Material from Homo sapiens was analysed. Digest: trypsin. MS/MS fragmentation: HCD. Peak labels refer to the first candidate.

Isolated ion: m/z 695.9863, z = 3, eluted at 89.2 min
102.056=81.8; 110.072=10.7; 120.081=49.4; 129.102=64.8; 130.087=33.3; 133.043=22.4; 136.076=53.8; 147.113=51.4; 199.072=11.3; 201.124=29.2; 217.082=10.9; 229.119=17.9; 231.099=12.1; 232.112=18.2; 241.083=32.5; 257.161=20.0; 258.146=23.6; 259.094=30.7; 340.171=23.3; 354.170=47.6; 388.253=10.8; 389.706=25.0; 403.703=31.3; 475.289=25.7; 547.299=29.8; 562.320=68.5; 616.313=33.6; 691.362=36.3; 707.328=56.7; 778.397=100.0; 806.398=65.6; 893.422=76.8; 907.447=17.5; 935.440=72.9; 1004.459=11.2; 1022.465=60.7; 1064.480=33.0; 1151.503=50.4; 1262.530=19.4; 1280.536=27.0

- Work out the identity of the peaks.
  {"147.113": "y1 +K", "388.253": "y3 +LQ", "475.289": "y4 +S", "562.320": "y5 +S", "691.362": "y6 +E", "778.397": "y7 +S", "389.706": "y7²⁺", "893.422": "y8 +D", "1022.465": "y9 +E", "1151.503": "y10 +E", "1280.536": "y11 +E", "547.299": "b5", "707.328": "b6 +C[Carbamidomethyl]", "354.170": "b6²⁺", "806.398": "b7 +V", "403.703": "b7²⁺", "935.440": "b8 +E", "1064.480": "b9 +E", "129.102": "y1-H2O", "130.087": "y1-NH3", "257.161": "y2-H2O", "258.146": "y2-NH3", "1004.459": "y9-H2O", "1262.530": "y11-H2O", "907.447": "a8", "199.072": "internal-SE-H2O", "201.124": "internal-SL", "217.082": "internal-SE", "229.119": "internal-VE", "231.099": "internal-EE-CO", "241.083": "internal-EE-H2O", "259.094": "internal-EE", "102.056": "E immonium", "120.081": "F immonium", "133.043": "C(cam) immonium"}

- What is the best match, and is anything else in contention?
  * GSRVFC[Carbamidomethyl]VEEEDSESSLQK: firm, 99%

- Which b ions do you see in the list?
  b5, b6, b7, b8 and b9.

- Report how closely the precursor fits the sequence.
  Theory gives m/z 695.9846; the error is then +2.4 ppm.

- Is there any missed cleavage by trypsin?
  No cut occurred after R3, so the count is 1.